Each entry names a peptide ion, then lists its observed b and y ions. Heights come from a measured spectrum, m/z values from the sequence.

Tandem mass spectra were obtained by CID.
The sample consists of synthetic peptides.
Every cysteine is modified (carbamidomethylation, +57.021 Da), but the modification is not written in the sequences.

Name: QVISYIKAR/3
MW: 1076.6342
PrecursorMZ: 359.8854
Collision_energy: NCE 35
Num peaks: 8
175.119 29 y1+
244.171 4 y4++
325.703 21 y5++
341.218 8 b3+
369.219 100 y6++
374.251 4 y3+
425.761 42 y7++
487.335 8 y4+

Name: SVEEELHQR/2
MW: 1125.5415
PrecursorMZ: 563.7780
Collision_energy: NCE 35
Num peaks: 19
175.119 9 y1+
187.108 21 b2+
277.164 2 y4++
303.178 64 y2+
316.150 11 b3+
341.685 2 y5++
406.206 11 y6++
440.236 100 y3+
445.193 9 b4+
470.728 99 y7++
520.262 13 y8++
553.320 54 y4+
574.235 8 b5+
682.363 56 y5+
687.320 10 b6+
811.406 71 y6+
824.378 43 b7+
940.448 93 y7+
952.437 20 b8+

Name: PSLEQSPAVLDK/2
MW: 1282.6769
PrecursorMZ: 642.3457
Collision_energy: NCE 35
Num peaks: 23
185.092 4 b2+
262.140 21 y2+
298.176 12 b3+
365.211 2 y7++
375.224 46 y3+
427.219 44 b4+
429.240 2 y8++
474.292 16 y4+
493.761 2 y9++
545.329 6 y5+
550.303 8 y10++
555.277 29 b5+
593.819 2 y11++
729.414 100 y7+
739.362 2 b7+
810.399 10 b8+
857.473 79 y8+
909.468 33 b9+
986.515 72 y9+
1022.552 22 b10+
1099.599 57 y10+
1137.579 27 b11+
1186.631 32 y11+

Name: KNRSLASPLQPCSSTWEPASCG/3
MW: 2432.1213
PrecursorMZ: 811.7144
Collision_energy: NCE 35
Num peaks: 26
236.070 1 y2+
323.102 4 y3+
335.703 2 b6++
379.219 6 b7++
484.288 8 b9++
491.192 26 y5+
548.317 54 b10++
596.844 1 b11++
620.234 4 y6+
670.399 3 b6+
676.859 3 b12++
720.375 6 b13++
757.432 3 b7+
763.891 3 b14++
907.361 17 y8+
971.976 100 b17++
994.393 1 y9+
1020.502 2 b18++
1056.021 30 b19++
1081.426 2 y10+
1095.627 2 b10+
1099.537 34 b20++
1153.020 4 y21++
1338.509 28 y12+
1466.568 2 y13+
1676.704 2 y15+

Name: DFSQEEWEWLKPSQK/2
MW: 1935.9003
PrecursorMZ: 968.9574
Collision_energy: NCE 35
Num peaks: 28
350.135 2 b3+
362.203 7 y3+
459.256 100 y4+
478.193 1 b4+
587.351 53 y5+
607.236 8 b5+
665.843 3 y10++
700.435 29 y6+
730.364 6 y11++
736.278 11 b6+
794.394 7 y12++
837.910 44 y13++
886.515 60 y7+
895.905 2 b14++
911.444 78 y14++
922.358 13 b7+
1015.557 36 y8+
1051.400 23 b8+
1201.636 42 y9+
1237.480 29 b9+
1330.679 23 y10+
1350.564 41 b10+
1459.722 13 y11+
1478.659 2 b11+
1575.711 2 b12+
1662.743 1 b13+
1674.812 1 y13+
1790.802 3 b14+

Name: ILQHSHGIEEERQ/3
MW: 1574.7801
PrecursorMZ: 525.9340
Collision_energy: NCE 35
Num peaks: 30
227.175 15 b2+
303.178 7 y2+
345.656 2 y5++
355.234 7 b3+
358.696 13 b6++
387.206 39 b7++
402.198 7 y6++
430.709 7 y7++
432.220 20 y3+
443.748 59 b8++
492.293 13 b4+
499.239 20 y8++
508.270 100 b9++
542.755 13 y9++
561.263 28 y4+
572.791 15 b10++
579.325 2 b5+
611.284 80 y10++
637.312 7 b11++
675.313 59 y11++
690.305 65 y5+
715.363 35 b12++
716.384 20 b6+
731.855 91 y12++
773.405 9 b7+
803.389 13 y6+
860.411 24 y7+
886.489 2 b8+
997.470 4 y8+
1084.502 4 y9+

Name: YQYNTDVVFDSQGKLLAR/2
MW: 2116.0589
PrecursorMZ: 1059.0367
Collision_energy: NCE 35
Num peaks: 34
359.240 7 y3+
455.193 6 b3+
472.324 14 y4+
494.283 7 y9++
569.235 6 b4+
600.419 3 y5+
657.441 20 y6+
666.885 2 y12++
670.283 7 b5+
724.399 4 y13++
774.923 8 y14++
785.310 21 b6+
823.378 10 b14++
831.944 2 y15++
872.531 100 y8+
879.920 2 b15++
884.378 12 b7+
913.476 97 y16++
936.462 1 b16++
977.505 7 y17++
983.447 17 b8+
987.558 47 y9+
1130.515 3 b9+
1134.627 81 y10+
1233.695 53 y11+
1245.542 12 b10+
1332.574 23 b11+
1447.790 16 y13+
1517.654 2 b13+
1548.838 24 y14+
1645.749 3 b14+
1662.881 4 y15+
1758.833 1 b15+
1825.944 4 y16+

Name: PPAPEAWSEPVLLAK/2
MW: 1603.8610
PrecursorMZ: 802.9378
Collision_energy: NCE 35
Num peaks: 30
266.150 9 b3+
331.234 17 y3+
363.203 27 b4+
385.245 5 y7++
428.761 1 y8++
444.318 18 y4+
492.245 25 b5+
543.386 6 y5+
557.319 14 y10++
563.282 19 b6+
640.439 57 y6+
670.366 62 y12++
705.885 17 y13++
749.362 46 b7+
754.411 36 y14++
769.482 19 y7+
836.394 7 b8+
856.514 35 y8+
965.436 100 b9+
1042.593 34 y9+
1062.489 10 b10+
1113.630 38 y10+
1161.557 91 b11+
1242.673 19 y11+
1274.642 63 b12+
1339.726 62 y12+
1387.726 33 b13+
1410.763 13 y13+
1458.763 24 b14+
1507.816 6 y14+

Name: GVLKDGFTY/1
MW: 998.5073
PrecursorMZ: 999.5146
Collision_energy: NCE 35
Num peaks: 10
398.276 6 b4+
430.197 6 y3+
487.219 1 y4+
513.303 41 b5+
570.325 13 b6+
602.246 3 y5+
717.393 100 b7+
730.341 58 y6+
818.441 90 b8+
843.425 61 y7+

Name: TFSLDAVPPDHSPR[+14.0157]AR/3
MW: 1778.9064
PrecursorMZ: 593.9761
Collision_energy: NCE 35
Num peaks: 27
246.156 1 y2+
249.123 7 b2+
300.682 2 y5++
336.155 5 b3+
369.212 11 y6++
416.273 9 y3+
426.725 3 y7++
449.239 3 b4+
475.252 4 y8++
513.326 2 y4+
523.778 100 y9++
564.266 13 b5+
573.312 75 y10++
600.358 2 y5+
608.831 24 y11++
634.301 2 b12++
635.304 4 b6+
666.344 30 y12++
682.828 4 b13++
722.886 20 y13++
734.372 11 b7+
737.417 6 y6+
766.402 77 y14++
767.886 17 b14++
803.405 2 b15++
839.937 2 y15++
852.443 1 y7+

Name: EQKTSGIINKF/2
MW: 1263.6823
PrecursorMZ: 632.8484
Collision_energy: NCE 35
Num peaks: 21
258.108 13 b2+
294.181 35 y2+
372.698 6 b7++
386.203 3 b3+
389.727 3 y7++
408.224 68 y3+
440.250 3 y8++
486.261 45 b9++
487.251 39 b4+
504.298 65 y9++
521.308 74 y4+
550.309 81 b10++
568.327 100 y10++
574.283 10 b5+
691.414 39 y6+
744.389 13 b7+
778.446 55 y7+
857.473 19 b8+
879.493 84 y8+
971.516 23 b9+
1007.588 42 y9+

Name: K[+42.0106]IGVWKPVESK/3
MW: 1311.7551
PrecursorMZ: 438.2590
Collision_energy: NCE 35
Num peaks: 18
142.602 3 b2++
234.145 24 y2+
280.158 17 y5++
284.197 12 b2+
341.218 4 b3+
344.205 2 y6++
363.187 1 y3+
377.734 3 b6++
426.261 3 b7++
462.256 3 y4+
486.779 1 y8++
515.290 100 y9++
540.316 14 b9++
559.309 43 y5+
571.832 10 y10++
626.366 18 b5+
687.404 1 y6+
754.461 3 b6+